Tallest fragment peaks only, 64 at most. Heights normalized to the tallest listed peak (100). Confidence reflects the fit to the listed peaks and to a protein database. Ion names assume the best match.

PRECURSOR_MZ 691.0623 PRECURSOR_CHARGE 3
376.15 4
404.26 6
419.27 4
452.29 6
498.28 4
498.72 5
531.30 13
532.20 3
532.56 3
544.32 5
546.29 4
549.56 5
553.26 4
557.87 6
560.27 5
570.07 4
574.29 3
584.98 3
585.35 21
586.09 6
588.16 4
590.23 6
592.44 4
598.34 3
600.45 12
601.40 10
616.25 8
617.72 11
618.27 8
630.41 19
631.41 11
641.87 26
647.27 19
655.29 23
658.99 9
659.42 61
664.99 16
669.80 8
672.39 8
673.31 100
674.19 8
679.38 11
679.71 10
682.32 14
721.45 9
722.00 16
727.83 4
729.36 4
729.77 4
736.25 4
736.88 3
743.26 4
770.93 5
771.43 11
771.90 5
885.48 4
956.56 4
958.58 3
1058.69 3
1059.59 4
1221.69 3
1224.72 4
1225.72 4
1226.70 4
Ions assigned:
ion	m/z
y4	531.30
y5	630.41
y6	729.36
y9	1058.69
b1	404.26
b3	600.45
b9 2+	557.87
b12 2+	721.45
b13 2+	771.43
y4 isotope	532.20
Shortlist:
1) [TMTpro]-VPVPTGSATDLVVDLQR - highly likely
Modified residues: a TMTpro tag on the N-terminus
Monoisotopic mass: 2070.1646 Da
Precursor error: +0.2 ppm
Backbone bonds with an ion: 7 of 16
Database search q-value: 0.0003
Protein: NAD-dependent glyceraldehyde-3-phosphate dehydrogenase (KY5_1871c, A0A291Q5A1)
Location: 235-251
Organism: Streptomyces formicae

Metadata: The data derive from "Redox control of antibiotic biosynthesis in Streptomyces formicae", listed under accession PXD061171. Species sampled: Streptomyces formicae. Experimental condition: material: whole-cell biomass; medium: SFM agar; time: 5 days growth. Proteolytic enzyme: trypsin. Fragmentation: CID; instrument: Orbitrap Eclipse. Fragment tolerance: 0.5 m/z.